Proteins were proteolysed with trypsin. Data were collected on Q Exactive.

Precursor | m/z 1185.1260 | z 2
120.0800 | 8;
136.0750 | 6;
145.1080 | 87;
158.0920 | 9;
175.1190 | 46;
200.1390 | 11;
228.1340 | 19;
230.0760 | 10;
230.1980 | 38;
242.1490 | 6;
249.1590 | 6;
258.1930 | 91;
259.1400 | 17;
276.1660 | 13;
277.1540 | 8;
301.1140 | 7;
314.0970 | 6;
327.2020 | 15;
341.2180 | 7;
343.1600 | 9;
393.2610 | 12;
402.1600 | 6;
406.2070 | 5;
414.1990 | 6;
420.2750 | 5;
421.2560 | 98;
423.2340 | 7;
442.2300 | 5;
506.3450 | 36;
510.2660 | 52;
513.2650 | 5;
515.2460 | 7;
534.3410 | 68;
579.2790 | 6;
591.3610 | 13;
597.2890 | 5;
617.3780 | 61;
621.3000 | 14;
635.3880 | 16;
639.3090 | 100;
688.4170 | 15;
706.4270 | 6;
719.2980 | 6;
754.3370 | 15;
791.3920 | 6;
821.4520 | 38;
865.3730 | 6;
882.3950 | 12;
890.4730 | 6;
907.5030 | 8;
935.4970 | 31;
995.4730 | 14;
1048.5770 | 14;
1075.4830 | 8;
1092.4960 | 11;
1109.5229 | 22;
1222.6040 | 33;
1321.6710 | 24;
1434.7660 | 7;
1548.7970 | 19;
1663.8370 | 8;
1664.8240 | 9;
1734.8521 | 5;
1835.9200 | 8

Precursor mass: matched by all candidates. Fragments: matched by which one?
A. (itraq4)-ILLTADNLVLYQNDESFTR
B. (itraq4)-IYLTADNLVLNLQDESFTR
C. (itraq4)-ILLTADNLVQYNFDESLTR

Option B. How many b and y ions does each candidate match? 7 for A, 24 for B and 3 for C.

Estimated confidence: secure, 99%
Annotated peaks: 639.31 [y5]; 421.26 [b2]; 258.19 [b1]; 145.11 [cleaved tag]; 534.34 [b3]; 617.38 [b4-H2O]; 510.27 [y4]; 175.12 [y1]; 230.20 [a1]; 821.45 [b6]; 506.35 [a3]; 1222.60 [y10]; 935.50 [b7]; 1321.67 [y11]; 1109.52 [y9]; 1548.80 [y13]; 228.13 [internal-NL]; 259.14 [y2-NH3]; 635.39 [b4]; 688.42 [b5-H2O]; 754.34 [y6]; 327.20 [internal-NLV]; 995.47 [y8]; 621.30 [y5-H2O]; 1048.58 [b8]; 276.17 [y2]; 882.40 [y7]; 393.26 [a2]; 200.14 [internal-NL-CO]; 1092.50 [y9-NH3]; 230.08 [internal-DN]; 343.16 [internal-DNL]; 158.09 [y1-NH3]; 907.50 [a7]; 1663.84 [y14]; 1835.92 [y16]; 120.08 [imm F]; 277.15 [internal-YL]; 341.22 [internal-LNL]; 1434.77 [y12]; 423.23 [y3]; 301.11 [internal-ADN]; 865.37 [y7-NH3]; 414.20 [internal-ADNL]; 249.16 [internal-YL-CO]; 402.16 [internal-TADN]; 242.15 [internal-LQ]; 136.08 [imm Y]; 706.43 [b5]; 406.21 [y3-NH3]; 1734.85 [y15]; 442.23 [internal-DNLV]